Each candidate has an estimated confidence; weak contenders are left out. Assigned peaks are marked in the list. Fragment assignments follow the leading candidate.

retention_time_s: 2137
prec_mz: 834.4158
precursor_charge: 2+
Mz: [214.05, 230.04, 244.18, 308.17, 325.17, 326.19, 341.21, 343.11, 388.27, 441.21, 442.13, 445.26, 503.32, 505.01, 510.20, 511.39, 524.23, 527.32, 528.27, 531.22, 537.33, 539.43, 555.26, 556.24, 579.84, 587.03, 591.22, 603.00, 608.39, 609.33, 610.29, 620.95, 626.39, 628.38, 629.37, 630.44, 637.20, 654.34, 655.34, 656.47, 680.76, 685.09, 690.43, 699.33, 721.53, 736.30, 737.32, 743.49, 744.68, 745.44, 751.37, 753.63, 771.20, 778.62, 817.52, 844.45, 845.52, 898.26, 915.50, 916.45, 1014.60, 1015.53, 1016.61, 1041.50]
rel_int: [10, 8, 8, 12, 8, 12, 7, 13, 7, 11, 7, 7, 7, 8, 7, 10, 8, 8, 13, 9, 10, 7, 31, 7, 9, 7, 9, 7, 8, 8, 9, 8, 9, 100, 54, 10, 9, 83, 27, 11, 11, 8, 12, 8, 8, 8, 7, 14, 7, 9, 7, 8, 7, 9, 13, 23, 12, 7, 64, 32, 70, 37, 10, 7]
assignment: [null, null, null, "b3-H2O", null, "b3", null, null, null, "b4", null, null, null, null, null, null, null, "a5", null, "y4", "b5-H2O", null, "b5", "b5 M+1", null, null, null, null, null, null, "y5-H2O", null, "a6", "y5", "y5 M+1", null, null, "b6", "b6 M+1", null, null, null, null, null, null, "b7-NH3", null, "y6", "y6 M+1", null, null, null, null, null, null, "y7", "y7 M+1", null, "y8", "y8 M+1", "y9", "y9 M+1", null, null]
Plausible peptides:
1. [-17.0265]-QTLDNVVATDPENIR - high
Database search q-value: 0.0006

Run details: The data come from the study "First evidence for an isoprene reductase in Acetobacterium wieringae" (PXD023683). Sample details: organism: enrichment culture (Acetobacterium wieringae and Comamonas sp.); material: cells; medium: H2/bicarbonate minimal medium; treatment: isoprene; time: 10 days. Protease for the digest: trypsin. Tandem mass spectra were obtained on Orbitrap Fusion Lumos by means of HCD fragmentation. Low-resolution MS/MS; allow 0.5 m/z on fragment masses.